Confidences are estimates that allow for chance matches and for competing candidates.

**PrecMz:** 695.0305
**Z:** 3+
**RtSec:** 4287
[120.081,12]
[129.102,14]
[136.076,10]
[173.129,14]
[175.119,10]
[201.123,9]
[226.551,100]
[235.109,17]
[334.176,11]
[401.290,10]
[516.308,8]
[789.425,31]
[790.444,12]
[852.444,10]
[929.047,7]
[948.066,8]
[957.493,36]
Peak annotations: y1 +R 175.12, y3 +IL 401.29, y4 +D 516.31, y6 +C(+57.02)L 789.43, b7 852.44, imm. Y 136.08
Candidate peptides:
* IYHPNINANGSIC(+57.02)LDILR - 0.90
Mods: carbamidomethylation on C13
Molecular formula: C91H147N27O27S
Calculated mass: 2082.0680 Da
Cleavages seen: 5 of 17
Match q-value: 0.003
Protein: E2 ubiquitin-conjugating enzyme (DAEQUDRAFT_727066, A0A165Q974)
Measured neutral mass: 2082.070 Da

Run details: Sample source (organism): Fomitopsis pinicola. The peptides come from proteins digested with trypsin. The spectra were recorded on Orbitrap Exploris 480.